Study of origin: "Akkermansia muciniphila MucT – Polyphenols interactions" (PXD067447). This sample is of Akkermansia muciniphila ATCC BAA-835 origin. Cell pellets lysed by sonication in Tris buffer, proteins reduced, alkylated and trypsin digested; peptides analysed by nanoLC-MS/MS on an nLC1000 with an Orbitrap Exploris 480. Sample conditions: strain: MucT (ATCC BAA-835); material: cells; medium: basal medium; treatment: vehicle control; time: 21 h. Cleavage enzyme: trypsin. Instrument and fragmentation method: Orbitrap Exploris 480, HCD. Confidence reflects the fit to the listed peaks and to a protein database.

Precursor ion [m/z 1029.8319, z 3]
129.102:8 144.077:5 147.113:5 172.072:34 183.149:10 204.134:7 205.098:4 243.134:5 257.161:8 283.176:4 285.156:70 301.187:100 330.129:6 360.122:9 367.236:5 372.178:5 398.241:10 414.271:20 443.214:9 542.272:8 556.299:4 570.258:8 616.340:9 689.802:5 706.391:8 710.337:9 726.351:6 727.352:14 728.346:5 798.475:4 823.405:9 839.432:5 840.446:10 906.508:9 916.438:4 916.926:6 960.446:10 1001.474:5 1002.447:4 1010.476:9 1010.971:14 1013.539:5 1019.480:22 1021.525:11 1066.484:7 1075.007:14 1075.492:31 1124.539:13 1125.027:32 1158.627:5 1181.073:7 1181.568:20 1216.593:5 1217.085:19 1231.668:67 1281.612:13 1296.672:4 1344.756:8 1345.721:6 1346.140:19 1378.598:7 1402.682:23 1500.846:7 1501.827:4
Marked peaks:
y1 +K: 147.113
y2 +G: 204.134
y3 +P: 301.187
y4 +L: 414.271
y8: 798.475
y12: 1158.627
y19 2+: 916.438
y21 2+ +TS: 1010.476
y22 2+ +E: 1075.007
y23 2+ +V: 1124.539
y24 2+ +L: 1181.073
y25 2+ +A: 1216.593
b2 +NG: 172.072
b3 +I: 285.156
b4 +I: 398.241
b7 +EEA: 727.352
b8 +L: 840.446
y1-H2O: 129.102
y3-H2O: 283.176
y21-H2O 2+: 1001.474
y22-NH3 2+: 1066.484
b7-NH3: 710.337
b8-NH3: 823.405
a2: 144.077
a3: 257.161
int(IE): 243.134
int(EEA): 330.129
int(IEE): 372.178
int(IEEA): 443.214
y21 2+ M+1: 1010.971
Candidate sequences:
1) NGIIEEALVETSGCSGMTHSAAMAAEILPGK - high
Modifications: none
Formula: C129H215N35O46S3
Calculated monoisotopic mass: 3086.4723 Da
Mass error: +0.5 ppm
Backbone bonds with an ion: 15 of 30
From protein: NIF system FeS cluster assembly NifU N-terminal domain-containing protein (Amuc_1902, B2UNK0)
Taxon: Akkermansia muciniphila